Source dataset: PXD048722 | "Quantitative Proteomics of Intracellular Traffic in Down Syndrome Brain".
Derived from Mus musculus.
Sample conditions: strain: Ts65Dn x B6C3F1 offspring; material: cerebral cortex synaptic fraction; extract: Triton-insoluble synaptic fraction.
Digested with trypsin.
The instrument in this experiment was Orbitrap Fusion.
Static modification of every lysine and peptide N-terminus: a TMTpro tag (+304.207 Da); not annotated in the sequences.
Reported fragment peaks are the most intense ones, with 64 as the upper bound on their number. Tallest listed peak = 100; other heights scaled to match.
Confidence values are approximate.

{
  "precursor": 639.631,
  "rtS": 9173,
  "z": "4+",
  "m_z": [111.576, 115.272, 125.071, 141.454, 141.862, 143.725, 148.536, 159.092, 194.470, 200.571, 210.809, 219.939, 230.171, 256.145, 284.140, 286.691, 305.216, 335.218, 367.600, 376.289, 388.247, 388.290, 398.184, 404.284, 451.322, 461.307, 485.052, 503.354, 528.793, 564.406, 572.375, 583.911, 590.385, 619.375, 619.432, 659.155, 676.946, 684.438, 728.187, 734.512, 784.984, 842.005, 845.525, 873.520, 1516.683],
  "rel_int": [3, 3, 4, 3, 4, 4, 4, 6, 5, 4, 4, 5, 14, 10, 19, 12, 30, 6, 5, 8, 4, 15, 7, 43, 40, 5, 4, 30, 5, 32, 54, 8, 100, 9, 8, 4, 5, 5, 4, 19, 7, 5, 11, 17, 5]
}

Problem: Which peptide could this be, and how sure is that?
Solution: VVSPWNSEDAKGLIK (confidence 99%)

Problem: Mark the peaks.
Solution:
159.092	imm. W
256.145	int(PW-CO)
284.140	int(PW)
305.216	whole tag
376.289	a1+
398.184	int(PWN)
404.284	b1+
451.322	y1+
503.354	b2+
564.406	y2+
572.375	b3-H2O+
583.911	y5++
590.385	b3+
619.375	int(DAK)
619.432	y6++
676.946	y7++
734.512	y4+
784.984	y9++
842.005	y10++
845.525	a5+
873.520	b5+

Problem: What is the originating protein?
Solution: Pyruvate dehydrogenase E1 component subunit beta, mitochondrial (Pdhb, Q9D051), residues 174 to 188.

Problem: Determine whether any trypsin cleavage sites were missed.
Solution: The peptide has 1, after K11.